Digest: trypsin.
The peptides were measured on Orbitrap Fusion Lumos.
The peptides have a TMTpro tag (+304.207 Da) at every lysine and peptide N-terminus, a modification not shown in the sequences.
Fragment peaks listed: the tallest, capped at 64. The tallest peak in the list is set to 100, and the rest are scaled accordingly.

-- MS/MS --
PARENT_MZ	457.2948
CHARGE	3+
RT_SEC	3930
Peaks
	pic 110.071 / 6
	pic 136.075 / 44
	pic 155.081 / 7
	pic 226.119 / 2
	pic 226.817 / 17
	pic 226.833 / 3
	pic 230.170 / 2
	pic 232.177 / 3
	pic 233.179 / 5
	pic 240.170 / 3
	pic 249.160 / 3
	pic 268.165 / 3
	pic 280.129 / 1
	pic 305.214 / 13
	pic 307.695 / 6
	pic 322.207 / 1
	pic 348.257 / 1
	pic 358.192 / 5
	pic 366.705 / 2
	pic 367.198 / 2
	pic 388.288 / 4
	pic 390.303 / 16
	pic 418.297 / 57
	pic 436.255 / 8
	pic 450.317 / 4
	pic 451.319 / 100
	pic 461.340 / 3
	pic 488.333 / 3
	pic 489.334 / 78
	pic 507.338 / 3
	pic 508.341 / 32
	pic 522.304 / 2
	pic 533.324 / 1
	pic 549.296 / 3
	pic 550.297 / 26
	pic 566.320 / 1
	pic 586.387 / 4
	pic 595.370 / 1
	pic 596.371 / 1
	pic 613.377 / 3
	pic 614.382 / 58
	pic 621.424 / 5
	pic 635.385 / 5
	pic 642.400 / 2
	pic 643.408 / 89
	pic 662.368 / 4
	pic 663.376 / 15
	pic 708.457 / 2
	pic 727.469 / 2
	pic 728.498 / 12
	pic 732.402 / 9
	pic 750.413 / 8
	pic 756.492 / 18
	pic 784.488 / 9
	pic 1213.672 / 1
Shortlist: {"IAPGLYK": 0.99}
Modified residues: only the fixed ones
Elemental formula: C53[13C]14H110N10[15N]4O15
Calculated mass: 1368.8626 Da
Precursor mass error: -0.0 ppm
Share of listed intensity explained: 73%
Bonds covered: 6 of 6
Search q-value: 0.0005
Order taken from the database: none
Annotated peaks: [(451.32, "y1"), (643.41, "b4"), (489.33, "b2"), (614.38, "y2"), (418.30, "b1"), (136.08, "imm Y"), (756.49, "b5"), (390.30, "a1"), (305.21, "tag ion"), (728.50, "a5"), (784.49, "y4"), (155.08, "internal-PG"), (307.70, "y2++"), (586.39, "b3"), (461.34, "a2"), (268.17, "internal-PGL"), (727.47, "y3"), (226.12, "internal-APG"), (596.37, "y2-H2O")]
Probably co-isolated: MNLSIGK, charge 3, m/z 457.62; its peaks: y2 508.34, b2 550.30, y3 621.42, b3 663.38, y4 708.46, b4 750.41